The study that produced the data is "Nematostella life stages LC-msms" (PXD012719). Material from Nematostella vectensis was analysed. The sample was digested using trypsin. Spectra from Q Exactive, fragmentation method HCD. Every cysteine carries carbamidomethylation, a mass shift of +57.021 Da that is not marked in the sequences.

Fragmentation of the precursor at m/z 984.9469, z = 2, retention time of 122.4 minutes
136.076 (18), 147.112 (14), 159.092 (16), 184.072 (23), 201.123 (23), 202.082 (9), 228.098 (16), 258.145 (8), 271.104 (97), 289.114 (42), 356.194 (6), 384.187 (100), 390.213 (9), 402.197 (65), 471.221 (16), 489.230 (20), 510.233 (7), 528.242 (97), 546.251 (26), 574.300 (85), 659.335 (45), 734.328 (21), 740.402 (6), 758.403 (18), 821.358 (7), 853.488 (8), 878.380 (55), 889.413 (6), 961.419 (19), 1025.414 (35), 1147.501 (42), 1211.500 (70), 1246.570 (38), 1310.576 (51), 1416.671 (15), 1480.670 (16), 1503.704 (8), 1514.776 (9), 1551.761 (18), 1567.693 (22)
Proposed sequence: [+43.0058]-SASLSGIVWM[+15.9949]GSCPSGWK
Posterior probability: 90%
Theoretical neutral mass: 1967.8870 Da
Precursor mass error: -3.9 ppm
Bonds covered: 14 of 17
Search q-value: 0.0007
Neutral mass: 1967.879 Da
Order not fixed by the main ion series: S1-A2, P14-S15, G16-W17
Assigned peaks: 147.112: y1 +K, 390.213: y3 +GW, 574.300: y5 +PS, 734.328: y6 +C, 821.358: y7 +S, 878.380: y8 +G, 1025.414: y9 +M[+15.9949], 1211.500: y10 +W, 1310.576: y11 +V, 1480.670: y13 +GI, 1567.693: y14 +S, 202.082: b2 +[+43.0058]-SA, 289.114: b3 +S, 402.197: b4 +L, 489.230: b5 +S, 546.251: b6 +G, 659.335: b7 +I, 758.403: b8 +V, 961.419: y9-CH4SO, 1147.501: y10-CH4SO, 1246.570: y11-CH4SO, 1416.671: y13-CH4SO, 1503.704: y14-CH4SO, 184.072: b2-H2O, 271.104: b3-H2O, 384.187: b4-H2O, 471.221: b5-H2O, 528.242: b6-H2O, 201.123: internal SL, 258.145: internal LSG, 159.092: immonium W